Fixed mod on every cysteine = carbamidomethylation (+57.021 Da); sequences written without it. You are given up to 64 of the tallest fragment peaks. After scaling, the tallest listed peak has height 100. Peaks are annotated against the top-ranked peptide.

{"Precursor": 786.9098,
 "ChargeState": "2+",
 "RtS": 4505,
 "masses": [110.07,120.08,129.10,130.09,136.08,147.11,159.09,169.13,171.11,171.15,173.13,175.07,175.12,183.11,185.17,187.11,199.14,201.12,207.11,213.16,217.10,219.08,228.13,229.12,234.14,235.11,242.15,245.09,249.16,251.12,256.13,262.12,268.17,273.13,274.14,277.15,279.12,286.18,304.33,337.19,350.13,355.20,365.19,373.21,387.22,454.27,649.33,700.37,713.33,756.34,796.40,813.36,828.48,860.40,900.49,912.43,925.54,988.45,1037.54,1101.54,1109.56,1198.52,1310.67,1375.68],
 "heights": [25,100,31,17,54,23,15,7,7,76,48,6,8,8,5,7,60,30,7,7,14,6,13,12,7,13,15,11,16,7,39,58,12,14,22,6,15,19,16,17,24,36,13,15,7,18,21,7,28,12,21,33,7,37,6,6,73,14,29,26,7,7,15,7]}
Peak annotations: y1 +K at 147.11, y6 at 713.33, y7 +F at 860.40, y8 +Q at 988.45, y9 +L at 1101.54, b2 +VV at 199.14, b3 +S at 286.18, b4 +S at 373.21, y1-H2O at 129.10, y1-NH3 at 130.09, y2-NH3 at 277.15, y6-CH4SO at 649.33, y7-CH4SO at 796.40, y9-CH4SO at 1037.54, y12-CH4SO at 1310.67, b3-H2O at 268.17, b4-H2O at 355.20, b5-H2O at 454.27, b9-NH3 at 900.49, a2 at 171.15, internal VSS-H2O at 256.13, internal VSS at 274.14, internal SSVL at 387.22, imm F at 120.08
Likeliest peptide: VVSSVLQFGNM[Oxidation]TFK, 0.99
PTMs: oxidation on M11
Calculated monoisotopic mass: 1571.8018 Da
Cleavages seen: 8 of 13
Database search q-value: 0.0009
Order taken from the database: G9-F13
Probably mixed in: FNLGNDVGPYMMSK, 2+, precursor 786.86. Ions: y2 at 234.14, b2 at 262.12, y3 at 365.19, y6 at 756.34, y7 at 813.36, y8 at 912.43, y11 at 1198.52

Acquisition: Peptides were produced with trypsin as the protease. Instrument used: Q Exactive.